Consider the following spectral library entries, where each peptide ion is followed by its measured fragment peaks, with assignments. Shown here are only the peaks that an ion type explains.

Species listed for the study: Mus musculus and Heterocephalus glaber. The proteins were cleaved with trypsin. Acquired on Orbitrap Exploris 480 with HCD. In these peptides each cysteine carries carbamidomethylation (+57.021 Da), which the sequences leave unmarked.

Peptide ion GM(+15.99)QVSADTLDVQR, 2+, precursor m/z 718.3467
205.065 119 b2
269.124 103 b3-64
333.122 331 b3
402.246 123 y3
630.361 53 y5
731.407 198 y6
846.435 157 y7
917.475 244 y8
1004.502 999 y9
1103.573 227 y10
1214.597 78 y11-17
1231.642 88 y11
Confidence: 0.99

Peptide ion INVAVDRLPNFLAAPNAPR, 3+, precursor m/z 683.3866
120.081 108 imm F
200.139 86 a2
211.108 130 b2-17
212.103 69 int. PN
228.135 710 b2
255.146 67 y2-17
277.656 79 y5^2+
327.204 227 b3
359.170 81 int. PNF
398.245 65 b4
457.253 90 y4
537.283 73 y5-17
554.302 624 y5
620.348 128 b11^2+
625.336 267 y6
696.379 844 y7
718.906 177 y13^2+
768.431 88 b7
776.432 273 y14^2+
809.466 188 y8
825.961 409 y15^2+
861.477 999 y16^2+
911.012 754 y17^2+
956.544 77 y9
968.040 397 y18^2+
1092.615 92 b10
1167.620 99 y11
1168.631 120 y11 iso1
Confidence: 0.99

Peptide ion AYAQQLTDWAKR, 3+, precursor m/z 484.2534
136.076 999 imm Y
175.119 193 y1
200.103 300 int. AQ
207.113 981 a2
235.108 437 b2
257.124 60 int. QQ
303.215 78 y2
328.164 146 int. AQQ
338.186 45 y5^2+
374.252 150 y3
388.708 138 y6^2+
445.250 80 y7^2+
500.274 221 y8-18^2+
500.768 299 y8-17^2+
509.280 81 y8^2+
560.330 432 y4
564.302 272 y9-18^2+
564.796 412 y9-17^2+
573.308 44 y9^2+
608.830 194 y10^2+
776.406 675 b7
889.491 476 y7
999.536 66 y8-18
1000.525 127 y8-17
1017.550 443 y8
1128.577 46 y9-17
Confidence: 0.99

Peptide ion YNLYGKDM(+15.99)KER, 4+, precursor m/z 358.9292
136.076 999 imm Y
175.120 125 y1
258.151 119 y4-64^2+
278.115 86 b2
290.151 85 y4^2+
304.163 71 y2
408.222 178 y7-64^2+
411.712 43 y6^2+
432.262 45 y3
440.221 248 y7^2+
464.217 56 int. YGKD
489.754 185 y8-64^2+
515.296 54 y4-64
521.755 259 y8^2+
694.317 72 y5
Confidence: 0.99

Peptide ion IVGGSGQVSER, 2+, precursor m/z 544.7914
175.119 42 y1
185.165 326 a2
213.160 93 b2
338.176 17 y6^2+
391.194 34 y3
675.342 46 y6
762.376 52 y7
819.399 58 y8
858.411 27 y9-18
859.400 26 y9-17
876.417 999 y9
975.480 149 y10
Confidence: 0.99